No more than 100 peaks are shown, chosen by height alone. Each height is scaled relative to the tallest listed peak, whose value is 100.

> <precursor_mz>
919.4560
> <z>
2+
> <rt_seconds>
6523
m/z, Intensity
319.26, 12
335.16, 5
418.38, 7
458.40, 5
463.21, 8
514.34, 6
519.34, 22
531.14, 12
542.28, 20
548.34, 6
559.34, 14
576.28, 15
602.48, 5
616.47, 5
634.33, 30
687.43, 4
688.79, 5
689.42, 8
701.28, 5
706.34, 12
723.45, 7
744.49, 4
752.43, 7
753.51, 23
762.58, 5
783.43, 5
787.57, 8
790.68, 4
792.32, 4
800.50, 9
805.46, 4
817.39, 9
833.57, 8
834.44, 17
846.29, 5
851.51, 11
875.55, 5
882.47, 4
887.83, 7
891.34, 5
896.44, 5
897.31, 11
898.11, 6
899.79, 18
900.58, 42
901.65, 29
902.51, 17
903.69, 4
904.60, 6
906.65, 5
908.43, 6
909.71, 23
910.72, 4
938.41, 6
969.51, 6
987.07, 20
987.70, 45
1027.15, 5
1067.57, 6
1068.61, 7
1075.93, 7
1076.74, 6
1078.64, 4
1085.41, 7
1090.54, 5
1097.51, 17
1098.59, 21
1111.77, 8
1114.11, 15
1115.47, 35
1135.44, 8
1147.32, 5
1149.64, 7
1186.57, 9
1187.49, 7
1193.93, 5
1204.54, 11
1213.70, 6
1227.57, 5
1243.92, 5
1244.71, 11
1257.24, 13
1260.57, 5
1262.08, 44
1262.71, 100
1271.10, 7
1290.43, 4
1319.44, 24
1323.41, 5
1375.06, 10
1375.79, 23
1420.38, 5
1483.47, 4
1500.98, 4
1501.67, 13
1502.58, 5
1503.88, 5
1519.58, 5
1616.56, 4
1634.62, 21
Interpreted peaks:
* 335.16 = b3
* 463.21 = b4
* 548.34 = a5
* 559.34 = b5-17
* 576.28 = b5
* 706.34 = b6-17
* 723.45 = b6
* 753.51 = y7
* 800.50 = y14-18(2+)
* 833.57 = b7-18
* 834.44 = b7-17
* 851.51 = b7
* 882.47 = y8-18
* 900.58 = y8
* 901.65 = y8 isotope
* 938.41 = b8
* 969.51 = y9-18
* 987.70 = y9
* 1067.57 = b9-18
* 1068.61 = b9-17
* 1098.59 = y10-17
* 1115.47 = y10
* 1244.71 = y11-18
* 1262.71 = y11
* 1375.79 = y12
* 1503.88 = y13
Top hit: YGNQIFQSFLDTVDGK(+6) (0.90)
Precursor error: -0.8 ppm; Matched intensity: 42%; Cleavages seen: 7 of 15; From protein: Origin recognition complex subunit 3 (ORC3, P54790); Location: 276-291; Protein's organism: Saccharomyces cerevisiae; Stretches of unproven order: Y1-N3, L10-K16

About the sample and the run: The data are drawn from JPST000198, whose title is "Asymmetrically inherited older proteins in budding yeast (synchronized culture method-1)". The origin of the sample is Saccharomyces cerevisiae. Sample conditions: material: daughter cells; treatment: alpha-factor synchronization; time: one cell cycle after G1 release; fraction: fraction 3. enzyme=trypsin. MS instrument: LTQ Orbitrap. MS2 resolution: low (0.5 m/z tolerance).